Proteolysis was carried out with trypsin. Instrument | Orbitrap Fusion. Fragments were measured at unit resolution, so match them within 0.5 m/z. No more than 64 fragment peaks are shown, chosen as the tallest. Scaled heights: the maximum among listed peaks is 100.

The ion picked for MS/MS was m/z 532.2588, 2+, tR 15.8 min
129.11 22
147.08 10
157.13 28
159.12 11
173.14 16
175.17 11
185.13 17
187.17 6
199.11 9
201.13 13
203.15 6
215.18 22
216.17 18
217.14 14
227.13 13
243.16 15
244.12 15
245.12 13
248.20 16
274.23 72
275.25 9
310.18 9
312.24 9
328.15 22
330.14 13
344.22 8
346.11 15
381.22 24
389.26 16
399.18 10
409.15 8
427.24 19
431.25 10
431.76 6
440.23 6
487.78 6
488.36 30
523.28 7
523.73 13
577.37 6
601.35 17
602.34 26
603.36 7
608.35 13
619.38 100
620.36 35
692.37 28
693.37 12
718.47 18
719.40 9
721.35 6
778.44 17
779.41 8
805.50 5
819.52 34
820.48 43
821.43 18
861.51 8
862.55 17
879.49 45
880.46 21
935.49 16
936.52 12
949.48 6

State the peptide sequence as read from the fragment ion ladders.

The precursor at m/z 532.2588 with charge 2+ has a neutral mass of 1062.503 Da.

With water plus a proton (19.018) as the starting point, the y ladder from the C-terminus reads:
y1 175.17: +156.15 = R
y2 274.23: +99.06 = V
y3 389.26: +115.03 = D
y4 488.36: +99.10 = V
y5 619.38: +131.02 = M
y6 718.47: +99.09 = V
y7 819.52: +101.05 = T
From the end of the y ladder to the whole peptide (MH+): 243.99 = tentatively D + E, or F + P, or L/I + M, or M(+15.99) + P, order unknown

With a proton (1.007) as the starting point, the b ladder from the N-terminus reads:
b2 245.12: +244.11 = tentatively D + E, or F + P, or L/I + M, or M(+15.99) + P, order unknown
b3 346.11: +100.99 = T

The steps fix [244.11 Da]TVMVDVR, where a mass stands for residues that they leave open.

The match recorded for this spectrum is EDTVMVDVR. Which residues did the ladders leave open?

244.11 = ED (calculated 244.070)
The whole peptide comes to 1062.502 Da, against 1062.503 measured.

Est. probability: 99%
Identified fragments: 175.17 is y1 | 274.23 is y2 | 389.26 is y3 | 488.36 is y4 | 619.38 is y5 | 310.18 is y5(2+) | 718.47 is y6 | 819.52 is y7 | 245.12 is b2 | 346.11 is b3 | 157.13 is y1-18 | 601.35 is y5-18 | 602.34 is y5-17 | 227.13 is b2-18 | 328.15 is b3-18 | 427.24 is b4-18 | 861.51 is a8 | 523.28 is parent-18(2+) | 603.36 is y5-17 M+1 | 620.36 is y5 M+1 | 719.40 is y6 M+1